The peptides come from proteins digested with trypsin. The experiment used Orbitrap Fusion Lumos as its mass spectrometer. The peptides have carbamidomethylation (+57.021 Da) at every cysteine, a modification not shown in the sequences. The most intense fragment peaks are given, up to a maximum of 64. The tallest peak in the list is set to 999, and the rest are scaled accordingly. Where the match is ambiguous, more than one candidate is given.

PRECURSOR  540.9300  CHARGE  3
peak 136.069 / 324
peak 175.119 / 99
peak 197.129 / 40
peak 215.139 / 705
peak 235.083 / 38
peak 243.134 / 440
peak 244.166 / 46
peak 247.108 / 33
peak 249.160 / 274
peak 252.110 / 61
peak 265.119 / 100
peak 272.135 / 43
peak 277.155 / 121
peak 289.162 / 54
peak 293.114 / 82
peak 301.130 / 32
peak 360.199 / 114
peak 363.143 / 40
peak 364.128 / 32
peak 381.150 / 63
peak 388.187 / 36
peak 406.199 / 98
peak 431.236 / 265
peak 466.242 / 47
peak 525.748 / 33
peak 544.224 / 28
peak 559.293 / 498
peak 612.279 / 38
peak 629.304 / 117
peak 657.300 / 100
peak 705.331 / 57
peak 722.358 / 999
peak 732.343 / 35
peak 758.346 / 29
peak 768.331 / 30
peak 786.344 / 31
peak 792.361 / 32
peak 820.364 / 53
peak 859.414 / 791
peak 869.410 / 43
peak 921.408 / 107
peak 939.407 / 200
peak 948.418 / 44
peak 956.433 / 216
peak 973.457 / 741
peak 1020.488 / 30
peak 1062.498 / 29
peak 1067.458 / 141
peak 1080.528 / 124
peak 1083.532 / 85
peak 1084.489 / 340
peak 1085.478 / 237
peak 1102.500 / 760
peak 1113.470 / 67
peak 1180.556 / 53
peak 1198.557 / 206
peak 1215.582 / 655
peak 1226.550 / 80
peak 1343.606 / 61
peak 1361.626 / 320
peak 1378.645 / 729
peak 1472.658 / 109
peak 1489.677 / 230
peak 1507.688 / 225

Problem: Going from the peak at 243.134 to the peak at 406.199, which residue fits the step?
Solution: A residue mass of 163.063, that of tyrosine (Y), matches the observed gap of 163.065.

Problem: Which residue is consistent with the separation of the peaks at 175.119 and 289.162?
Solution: The difference is 114.043, which corresponds to asparagine (N), residue mass 114.043.

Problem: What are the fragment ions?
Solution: 175.119 -> y1 | 289.162 -> y2 | 360.199 -> y3 | 431.236 -> y4 | 559.293 -> y5 | 722.358 -> y6 | 859.414 -> y7 | 973.457 -> y8 | 1102.500 -> y9 | 1215.582 -> y10 | 1378.645 -> y11 | 1507.688 -> y12 | 243.134 -> b2 | 406.199 -> b3 | 1062.498 -> b8 | 272.135 -> y2-17 | 705.331 -> y6-17 | 956.433 -> y8-17 | 1084.489 -> y9-18 | 1085.478 -> y9-17 | 1198.557 -> y10-17 | 1361.626 -> y11-17 | 1489.677 -> y12-18 | 388.187 -> b3-18 | 215.139 -> a2 | 249.160 -> internal YL-28 | 252.110 -> internal NH | 265.119 -> internal EY-28 | 277.155 -> internal YL | 293.114 -> internal EY | 301.130 -> internal HY | 363.143 -> internal ENH-18 | 381.150 -> internal ENH

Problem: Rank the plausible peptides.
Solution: LEYLENHYQAANR
Reliability: 99%
Could also be: none found

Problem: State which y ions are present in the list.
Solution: y1, y2, y3, y4, y5, y6, y7, y8, y9, y10, y11 and y12.

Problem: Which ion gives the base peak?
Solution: You are looking at y6 at m/z 722.358, which corresponds to the last 6 residues (YQAANR), charge 1+.

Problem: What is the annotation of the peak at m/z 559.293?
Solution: The peak at m/z 559.293 is y5: the last 5 residues (QAANR), charge 1+.

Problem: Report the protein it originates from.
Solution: Uncharacterized protein (g.25368, A0A1B6EQF5, Cuerna arida), residues 75 to 87.